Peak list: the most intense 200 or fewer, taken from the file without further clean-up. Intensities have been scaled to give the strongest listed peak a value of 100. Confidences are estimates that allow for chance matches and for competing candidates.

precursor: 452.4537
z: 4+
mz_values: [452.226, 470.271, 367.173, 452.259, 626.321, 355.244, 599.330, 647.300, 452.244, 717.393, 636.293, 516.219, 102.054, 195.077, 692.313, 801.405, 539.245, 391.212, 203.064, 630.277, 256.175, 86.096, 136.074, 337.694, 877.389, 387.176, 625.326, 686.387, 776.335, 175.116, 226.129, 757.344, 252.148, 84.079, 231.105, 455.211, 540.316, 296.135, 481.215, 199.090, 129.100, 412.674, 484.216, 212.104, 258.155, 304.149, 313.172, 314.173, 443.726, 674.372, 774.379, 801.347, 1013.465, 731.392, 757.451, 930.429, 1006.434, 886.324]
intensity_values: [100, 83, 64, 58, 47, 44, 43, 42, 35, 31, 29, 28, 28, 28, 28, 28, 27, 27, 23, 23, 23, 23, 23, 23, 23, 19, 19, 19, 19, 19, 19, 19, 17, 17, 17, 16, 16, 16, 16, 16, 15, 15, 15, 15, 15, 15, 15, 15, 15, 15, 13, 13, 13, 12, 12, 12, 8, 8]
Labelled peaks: y5 at 647.300, y6 at 776.335, y7 at 877.389, y8 at 1006.434, b2 at 256.175, b3 at 355.244, b4 at 470.271, b8 at 930.429, y1-H2O at 129.100, y5-NH3 at 630.277, b9-H2O at 1013.465, internal VVD at 314.173, imm(E) at 102.054
Top hit: RVVDESDETENQEEK, probability 0.99
Modifications: none
Error: -3.2 ppm
Explained intensity: 24%
Bonds covered: 7 of 14
Protein: WD repeat and HMG-box DNA-binding protein 1 (WDHD1, O75717)
Position in protein: 1085-1099
Precursor neutral mass: 1805.786 Da
Order not shown by the fragments: R1-V2, E5-D7, N11-K15

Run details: Taxonomy: Homo sapiens. The proteins were cleaved with trypsin. Mass spectrometer used: TripleTOF 5600.